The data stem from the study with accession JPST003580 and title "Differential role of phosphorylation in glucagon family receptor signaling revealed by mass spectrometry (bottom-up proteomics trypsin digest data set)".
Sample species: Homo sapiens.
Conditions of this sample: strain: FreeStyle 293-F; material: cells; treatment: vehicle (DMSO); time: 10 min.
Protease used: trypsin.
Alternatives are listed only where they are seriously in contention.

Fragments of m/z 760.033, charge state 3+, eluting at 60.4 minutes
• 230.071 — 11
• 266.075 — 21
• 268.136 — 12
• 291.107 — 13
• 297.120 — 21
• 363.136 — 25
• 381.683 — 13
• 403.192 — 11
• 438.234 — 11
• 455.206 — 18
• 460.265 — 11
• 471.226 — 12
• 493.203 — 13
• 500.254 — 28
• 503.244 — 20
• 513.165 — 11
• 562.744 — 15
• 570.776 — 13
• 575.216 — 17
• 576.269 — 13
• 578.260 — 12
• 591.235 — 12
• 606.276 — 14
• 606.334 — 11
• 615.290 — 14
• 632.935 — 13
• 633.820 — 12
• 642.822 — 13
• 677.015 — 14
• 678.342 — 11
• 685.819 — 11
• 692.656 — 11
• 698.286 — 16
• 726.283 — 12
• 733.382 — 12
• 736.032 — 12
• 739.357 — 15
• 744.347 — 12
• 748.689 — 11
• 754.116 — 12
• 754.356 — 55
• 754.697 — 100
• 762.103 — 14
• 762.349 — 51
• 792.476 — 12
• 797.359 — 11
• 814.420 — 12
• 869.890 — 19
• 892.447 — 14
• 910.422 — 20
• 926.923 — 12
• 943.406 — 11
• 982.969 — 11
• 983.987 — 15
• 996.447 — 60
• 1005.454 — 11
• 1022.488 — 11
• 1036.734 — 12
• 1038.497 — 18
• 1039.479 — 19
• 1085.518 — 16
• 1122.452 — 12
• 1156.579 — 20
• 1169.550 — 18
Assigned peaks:
ion	m/z
b2-NH3	297.120
y6(2+)	381.683
y7(2+)	455.206
y4	500.254
b9-H2O(2+)	576.269
y5	615.290
y6-H2O	744.347
p-NH3(3+)	754.356
p-NH3(3+)+i	754.697
y6	762.349
y14(2+)	869.890
y16(2+)	982.969
y8	996.447
b8-NH3	1005.454
b8	1022.488
y17-NH3(2+)	1038.497
b9	1169.550
Best match: (cam)-QQILHSEEFLSFFDHSTR [likely, 65%]; none of these [unlikely, 35%]
Observed mass: 2277.077 Da